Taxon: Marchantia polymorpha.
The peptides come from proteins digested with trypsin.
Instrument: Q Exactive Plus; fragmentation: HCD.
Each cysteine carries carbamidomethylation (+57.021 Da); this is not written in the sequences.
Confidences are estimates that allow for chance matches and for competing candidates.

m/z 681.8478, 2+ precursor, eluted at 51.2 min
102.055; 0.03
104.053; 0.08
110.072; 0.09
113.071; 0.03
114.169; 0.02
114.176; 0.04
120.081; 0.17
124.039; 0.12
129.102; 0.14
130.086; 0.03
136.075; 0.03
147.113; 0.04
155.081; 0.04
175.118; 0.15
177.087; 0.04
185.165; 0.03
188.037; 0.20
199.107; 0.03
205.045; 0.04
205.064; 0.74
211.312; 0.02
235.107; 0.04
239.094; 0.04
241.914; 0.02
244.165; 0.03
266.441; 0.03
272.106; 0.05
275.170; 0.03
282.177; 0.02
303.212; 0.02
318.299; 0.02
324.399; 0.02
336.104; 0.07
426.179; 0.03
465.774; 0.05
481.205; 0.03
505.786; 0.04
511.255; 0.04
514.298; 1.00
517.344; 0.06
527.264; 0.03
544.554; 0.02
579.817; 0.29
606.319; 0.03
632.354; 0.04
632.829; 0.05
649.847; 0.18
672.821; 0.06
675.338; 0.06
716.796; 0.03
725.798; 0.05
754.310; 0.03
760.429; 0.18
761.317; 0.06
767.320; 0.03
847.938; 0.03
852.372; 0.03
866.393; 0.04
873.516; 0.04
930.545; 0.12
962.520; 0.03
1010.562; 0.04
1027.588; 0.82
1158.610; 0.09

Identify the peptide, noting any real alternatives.
GM[Oxidation]MPGIQDTLKR
Estimated confidence: firm

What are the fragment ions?
175.118 (y1) | 303.212 (y2) | 517.344 (y4) | 760.429 (y6) | 873.516 (y7) | 465.774 (y8(2+)) | 1027.588 (y9) | 514.298 (y9(2+)) | 579.817 (y10(2+)) | 205.064 (b2) | 336.104 (b3) | 1010.562 (y9-NH3) | 505.786 (y9-NH3(2+)) | 272.106 (b3-CH4SO) | 426.179 (b5-CH4SO) | 649.847 (precursor-CH4SO(2+)) | 155.081 (PG internal) | 104.053 (M immonium)

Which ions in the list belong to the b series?
b2 and b3.

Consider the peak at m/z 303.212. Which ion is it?
m/z 303.212, ion y2, the last 2 residues (KR), charge 1+.